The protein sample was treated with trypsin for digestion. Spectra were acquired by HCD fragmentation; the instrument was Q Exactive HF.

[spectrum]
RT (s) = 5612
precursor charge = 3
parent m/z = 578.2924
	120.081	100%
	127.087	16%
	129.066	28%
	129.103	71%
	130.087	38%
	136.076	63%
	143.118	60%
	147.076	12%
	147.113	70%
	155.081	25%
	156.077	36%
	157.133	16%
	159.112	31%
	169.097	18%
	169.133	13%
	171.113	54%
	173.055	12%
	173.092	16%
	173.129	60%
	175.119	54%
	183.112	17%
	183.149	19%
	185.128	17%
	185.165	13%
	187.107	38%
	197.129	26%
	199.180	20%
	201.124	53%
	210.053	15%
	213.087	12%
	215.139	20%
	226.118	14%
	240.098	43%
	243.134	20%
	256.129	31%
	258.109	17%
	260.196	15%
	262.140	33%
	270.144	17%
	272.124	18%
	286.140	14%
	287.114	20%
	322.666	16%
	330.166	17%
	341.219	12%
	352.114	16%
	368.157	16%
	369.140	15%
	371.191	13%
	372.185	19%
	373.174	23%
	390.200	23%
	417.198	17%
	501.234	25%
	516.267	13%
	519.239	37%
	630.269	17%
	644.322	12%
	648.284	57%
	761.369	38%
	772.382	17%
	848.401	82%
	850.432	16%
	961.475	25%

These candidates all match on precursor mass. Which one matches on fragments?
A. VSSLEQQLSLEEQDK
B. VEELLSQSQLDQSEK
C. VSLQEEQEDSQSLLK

Choose A, VSSLEQQLSLEEQDK.

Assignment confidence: very strong, 99%
Fragment annotation: 129.103: y1-H2O, 130.087: y1-NH3, 147.113: y1, 159.112: a2, 169.097: b2-H2O, 187.107: b2, 256.129: b3-H2O, 262.140: y2, 330.166: internal SLE, 371.191: internal LEQ, 372.185: y3-H2O, 373.174: y3-NH3, 390.200: y3, 417.198: internal SSLE, 501.234: y4-H2O, 516.267: b5, 519.239: y4, 630.269: y5-H2O, 644.322: b6, 648.284: y5, 761.369: y6, 772.382: b7, 848.401: y7, 961.475: y8